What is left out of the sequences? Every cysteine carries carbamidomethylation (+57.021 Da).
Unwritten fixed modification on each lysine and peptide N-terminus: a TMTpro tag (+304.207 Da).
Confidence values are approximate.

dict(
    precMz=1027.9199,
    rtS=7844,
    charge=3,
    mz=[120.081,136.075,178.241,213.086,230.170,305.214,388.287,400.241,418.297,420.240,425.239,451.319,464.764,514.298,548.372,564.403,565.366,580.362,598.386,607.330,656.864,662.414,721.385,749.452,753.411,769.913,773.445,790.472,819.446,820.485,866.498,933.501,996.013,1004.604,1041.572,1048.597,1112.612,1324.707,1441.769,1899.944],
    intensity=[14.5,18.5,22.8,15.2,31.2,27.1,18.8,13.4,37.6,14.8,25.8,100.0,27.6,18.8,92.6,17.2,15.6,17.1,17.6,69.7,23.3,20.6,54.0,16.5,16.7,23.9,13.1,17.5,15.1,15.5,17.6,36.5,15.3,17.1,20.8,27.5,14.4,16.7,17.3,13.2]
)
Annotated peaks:
120.08 immonium F
305.21 tag ion
400.24 b4++
418.30 b1+
425.24 internal-VEPV
451.32 y1+
464.76 b5++
514.30 b6++
548.37 y2+
565.37 b2+
607.33 b8++
656.86 b9++
662.41 b3+
721.39 b10++
769.91 b11++
773.45 y4-NH3+
790.47 y4+
819.45 b12++
933.50 b14++
1004.60 y6+
1441.77 b10+
Possible sequences:
* LFPHEVADVEPVLDLVTIQNPK: 99%
Modified residues: only the fixed ones; Molecular formula: C130[13C]14H231N29[15N]4O40; Calculated mass: 3080.7407 Da; Bonds covered: 16 of 21; Protein's organism: Homo sapiens; Precursor neutral mass: 3080.738 Da; Residues whose order the peaks leave open: A7-D8, L13-D14, L15-V16, T17-I18, Q19-N20

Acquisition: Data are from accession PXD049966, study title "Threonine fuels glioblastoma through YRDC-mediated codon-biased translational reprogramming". organism=Homo sapiens. Proteins were subjected to digestion with trypsin. Run on Orbitrap Fusion Lumos, fragmented with HCD.